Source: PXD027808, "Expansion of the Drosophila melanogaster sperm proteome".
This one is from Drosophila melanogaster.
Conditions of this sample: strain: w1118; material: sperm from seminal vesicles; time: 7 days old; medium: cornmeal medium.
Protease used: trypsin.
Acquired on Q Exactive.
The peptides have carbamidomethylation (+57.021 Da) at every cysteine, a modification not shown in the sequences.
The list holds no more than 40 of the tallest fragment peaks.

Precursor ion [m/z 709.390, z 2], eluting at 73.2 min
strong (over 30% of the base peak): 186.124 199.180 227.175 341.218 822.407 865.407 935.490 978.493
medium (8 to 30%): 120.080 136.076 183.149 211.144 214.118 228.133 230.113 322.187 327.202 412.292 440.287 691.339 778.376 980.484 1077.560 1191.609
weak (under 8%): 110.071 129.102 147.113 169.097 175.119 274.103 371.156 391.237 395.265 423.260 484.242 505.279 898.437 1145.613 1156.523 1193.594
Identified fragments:
147.113	y1 +K
391.237	y3 +ML
505.279	y4 +N
691.339	y6 +GE
778.376	y7 +S
865.407	y8 +S
978.493	y9 +I
1077.560	y10 +V
1191.609	y11 +N
227.175	b2 +LL
341.218	b3 +N
440.287	b4 +V
129.102	y1-H2O
423.260	b4-NH3
199.180	a2
412.292	a4
186.124	internal NV-CO
214.118	internal NV
228.133	internal LN
327.202	internal LNV
Best hit: LLNVISSGENMLK
Certainty: 0.99
Modifications: none; Chemical formula: C61H108N16O20S; Bonds covered: 9 of 12; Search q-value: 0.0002; Protein match: Spectrin alpha chain (alpha-Spec, P13395); Species: Drosophila melanogaster; Observed mass: 1416.765 Da; Residues whose order the peaks leave open: G8-E9, M11-L12
Probably mixed in: TGDPIISQIGDFR, charge 2, m/z 709.87; its peaks: y1 175.119, b3 274.103, y2 322.187, b4 371.156, b5 484.242, y7 822.407, y8 935.490